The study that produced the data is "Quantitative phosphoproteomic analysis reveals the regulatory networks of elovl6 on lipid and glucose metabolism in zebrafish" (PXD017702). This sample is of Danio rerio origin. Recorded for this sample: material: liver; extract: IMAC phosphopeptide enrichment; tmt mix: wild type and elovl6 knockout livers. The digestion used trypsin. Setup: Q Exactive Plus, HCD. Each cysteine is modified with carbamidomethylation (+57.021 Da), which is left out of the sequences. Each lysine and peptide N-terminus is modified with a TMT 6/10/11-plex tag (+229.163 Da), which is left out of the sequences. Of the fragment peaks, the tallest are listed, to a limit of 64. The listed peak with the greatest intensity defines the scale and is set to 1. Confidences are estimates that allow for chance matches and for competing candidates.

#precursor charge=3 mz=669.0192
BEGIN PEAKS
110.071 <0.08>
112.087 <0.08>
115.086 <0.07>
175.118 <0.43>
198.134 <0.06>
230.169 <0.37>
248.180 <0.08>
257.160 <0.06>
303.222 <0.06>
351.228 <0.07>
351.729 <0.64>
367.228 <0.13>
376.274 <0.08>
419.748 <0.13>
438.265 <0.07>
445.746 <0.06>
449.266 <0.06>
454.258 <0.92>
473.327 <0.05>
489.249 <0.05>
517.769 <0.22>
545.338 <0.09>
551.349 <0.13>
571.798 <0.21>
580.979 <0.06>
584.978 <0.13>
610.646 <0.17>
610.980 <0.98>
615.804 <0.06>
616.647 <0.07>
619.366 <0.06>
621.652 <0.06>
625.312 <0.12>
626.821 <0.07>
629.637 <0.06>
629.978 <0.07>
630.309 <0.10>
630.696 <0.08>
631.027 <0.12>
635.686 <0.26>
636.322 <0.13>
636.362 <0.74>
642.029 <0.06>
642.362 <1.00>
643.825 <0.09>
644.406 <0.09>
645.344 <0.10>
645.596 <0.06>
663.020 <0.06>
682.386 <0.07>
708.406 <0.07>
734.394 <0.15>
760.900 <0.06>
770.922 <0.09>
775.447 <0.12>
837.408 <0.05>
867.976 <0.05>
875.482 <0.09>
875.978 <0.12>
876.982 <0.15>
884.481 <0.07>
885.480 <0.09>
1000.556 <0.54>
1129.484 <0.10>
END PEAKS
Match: HAIMRS[+79.9663]PQMVSAIVR
Est. probability: 99%
Modifications: phosphorylation on S6; Formula: C80[13C]4H147N25[15N]O24PS2; Mass error: -0.4 ppm; Matched intensity: 40%; Cleavages seen: 10 of 14; Neutral mass: 2004.036 Da
Ions assigned:
| m/z | ion |
|---|---|
| 110.071 | imm(H) |
| 112.087 | imm(R-NH3) |
| 175.118 | y1 |
| 230.169 | whole tag |
| 257.160 | y2-NH3 |
| 367.228 | b1 |
| 419.748 | b5^2 |
| 438.265 | b2 |
| 454.258 | b6-H3PO4^2 |
| 545.338 | y5 |
| 551.349 | b3 |
| 615.804 | b8^2 |
| 636.362 | prec-H3PO4^3 |
| 644.406 | y6 |
| 663.020 | prec-H2O^3 |
| 682.386 | b4 |
| 760.900 | b12-H3PO4^2 |
| 770.922 | y14-H3PO4^2 |
| 775.447 | y7 |
| 1000.556 | y9 |